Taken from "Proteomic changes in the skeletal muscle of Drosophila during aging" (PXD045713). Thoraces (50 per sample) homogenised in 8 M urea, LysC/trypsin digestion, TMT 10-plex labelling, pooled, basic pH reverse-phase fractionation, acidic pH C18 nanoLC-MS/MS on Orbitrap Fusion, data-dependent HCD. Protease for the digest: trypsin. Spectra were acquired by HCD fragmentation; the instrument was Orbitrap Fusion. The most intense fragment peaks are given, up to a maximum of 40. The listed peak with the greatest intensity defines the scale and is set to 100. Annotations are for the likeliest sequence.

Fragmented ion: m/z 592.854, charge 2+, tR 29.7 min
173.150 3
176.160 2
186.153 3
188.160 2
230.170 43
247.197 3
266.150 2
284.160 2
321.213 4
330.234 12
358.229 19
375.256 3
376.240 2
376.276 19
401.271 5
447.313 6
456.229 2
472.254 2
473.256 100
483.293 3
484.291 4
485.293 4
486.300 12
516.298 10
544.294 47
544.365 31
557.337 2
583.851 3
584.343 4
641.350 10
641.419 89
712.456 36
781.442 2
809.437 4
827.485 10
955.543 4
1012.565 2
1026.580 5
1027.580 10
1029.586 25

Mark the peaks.
376.276 -> y(1) +K[+229.1629]; 447.313 -> y(2) +A; 544.365 -> y(3) +P; 641.419 -> y(4) +P; 321.213 -> y(4)++; 712.456 -> y(5) +A; 827.485 -> y(6) +D; 358.229 -> b(1) +[+229.1629]-Q; 473.256 -> b(2) +D; 544.294 -> b(3) +A; 641.350 -> b(4) +P; 809.437 -> b(6) +PA; 456.229 -> b(2)-NH3; 330.234 -> a(1); 516.298 -> a(3); 781.442 -> a(6); 583.851 -> precursor-H2O++; 584.343 -> precursor-NH3++; 266.150 -> int(APP); 230.170 -> intact tag

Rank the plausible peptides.
[+229.1629]-QDAPPAK[+229.1629]
Confidence: 99%
Alternative assignments: nothing close

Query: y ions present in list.
y1, y2, y3, y4, y5 and y6.

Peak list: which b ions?
b1, b2, b3, b4 and b6.